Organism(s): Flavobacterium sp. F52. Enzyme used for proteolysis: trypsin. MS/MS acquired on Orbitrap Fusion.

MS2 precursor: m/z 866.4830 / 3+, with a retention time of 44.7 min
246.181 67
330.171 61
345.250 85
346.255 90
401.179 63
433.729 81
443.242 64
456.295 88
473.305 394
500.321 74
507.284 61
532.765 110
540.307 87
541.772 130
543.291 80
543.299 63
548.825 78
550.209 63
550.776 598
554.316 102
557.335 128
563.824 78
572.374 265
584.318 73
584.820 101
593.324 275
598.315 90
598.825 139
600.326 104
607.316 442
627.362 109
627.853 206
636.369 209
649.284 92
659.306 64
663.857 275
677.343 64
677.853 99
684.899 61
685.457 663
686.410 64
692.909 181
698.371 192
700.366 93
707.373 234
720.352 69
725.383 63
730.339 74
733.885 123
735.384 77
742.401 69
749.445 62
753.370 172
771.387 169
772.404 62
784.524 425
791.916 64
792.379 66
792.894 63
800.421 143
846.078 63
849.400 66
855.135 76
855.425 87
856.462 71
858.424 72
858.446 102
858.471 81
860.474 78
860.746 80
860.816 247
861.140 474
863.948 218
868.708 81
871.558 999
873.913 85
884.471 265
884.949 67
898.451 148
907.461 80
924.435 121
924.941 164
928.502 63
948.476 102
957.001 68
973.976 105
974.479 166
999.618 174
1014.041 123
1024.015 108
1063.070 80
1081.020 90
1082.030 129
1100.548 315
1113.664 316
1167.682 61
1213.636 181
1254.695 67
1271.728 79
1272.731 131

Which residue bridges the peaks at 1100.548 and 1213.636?
The separation is 113.088, consistent with leucine or isoleucine (L/I) at residue mass 113.084.

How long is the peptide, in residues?
A total of 24 residues.

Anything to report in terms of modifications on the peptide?
None to report.

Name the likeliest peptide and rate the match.
EIDKDGIITDILSANQSVLVQVVK - 99%

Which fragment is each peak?
y2 at 246.181, y3 at 345.250, y4 at 473.305, y5 at 572.374, y6 at 685.457, y7 at 784.524, y8 at 871.558, y9 at 999.618, y9 2+ at 500.321, y10 at 1113.664, y10 2+ at 557.335, y12 at 1271.728, y12 2+ at 636.369, y13 2+ at 692.909, y14 2+ at 749.445, b7 at 771.387, b8 at 884.471, b10 at 1100.548, b10 2+ at 550.776, b11 at 1213.636, b11 2+ at 607.316, b12 2+ at 663.857, b13 2+ at 707.373, b16 2+ at 863.948, b17 2+ at 907.461, b18 2+ at 957.001, b20 2+ at 1063.070, y10-NH3 2+ at 548.825, y11-NH3 at 1167.682, y12-NH3 at 1254.695, y12-H2O 2+ at 627.362, y12-NH3 2+ at 627.853, b7-H2O at 753.370, b8-H2O 2+ at 433.729, b10-H2O 2+ at 541.772, b11-H2O 2+ at 598.315, b13-H2O 2+ at 698.371, b14-H2O 2+ at 733.885, b16-NH3 2+ at 855.425, b17-H2O 2+ at 898.451, b18-NH3 2+ at 948.476, a3 at 330.171, precursor-H2O 3+ at 860.474, precursor-NH3 3+ at 860.816, internal SANQ at 401.179

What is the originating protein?
Ribonuclease G (NU08_1130, A0A444W3L6, Flavobacterium anhuiense), residues 105 to 128; it is shared, with other genes numbering 1.